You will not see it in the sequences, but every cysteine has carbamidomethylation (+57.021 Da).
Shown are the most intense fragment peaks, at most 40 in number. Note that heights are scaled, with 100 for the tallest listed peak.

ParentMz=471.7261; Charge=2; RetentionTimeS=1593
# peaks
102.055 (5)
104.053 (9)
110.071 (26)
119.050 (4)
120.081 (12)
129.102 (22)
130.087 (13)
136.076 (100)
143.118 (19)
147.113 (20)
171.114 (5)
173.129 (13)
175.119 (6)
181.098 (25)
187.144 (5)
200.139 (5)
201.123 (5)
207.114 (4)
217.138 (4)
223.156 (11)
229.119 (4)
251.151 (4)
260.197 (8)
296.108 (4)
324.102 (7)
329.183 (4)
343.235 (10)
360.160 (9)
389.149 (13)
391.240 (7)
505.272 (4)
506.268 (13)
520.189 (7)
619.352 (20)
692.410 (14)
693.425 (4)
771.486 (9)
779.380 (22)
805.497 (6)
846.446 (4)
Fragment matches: 147.113: y(1), 260.197: y(2), 391.240: y(3), 506.268: y(4), 619.352: y(5), 779.380: y(6), 324.102: b(2), 129.102: y(1)-H2O, 130.087: y(1)-NH3, 296.108: a(2), 201.123: internal ID-CO, 229.119: internal ID, 360.160: internal IDM, 389.149: internal CID, 520.189: internal CIDM, 104.053: imm(M), 136.076: imm(Y)
Leading candidate: YCIDMIK (confident, 99%)
Modifications: only the fixed ones; Molecular formula: C41H67N9O12S2; Precursor error: +2.7 ppm; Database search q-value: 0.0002; Observed mass: 941.438 Da

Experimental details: Sample conditions: organism: Plasmodium falciparum; strain: NF54; extract: streptavidin pull-down of biotinylated proteins; method: nanoLC-MS/MS Orbitrap Exploris 480 DDA positive mode. The sample was digested using trypsin. The data were collected using HCD fragmentation.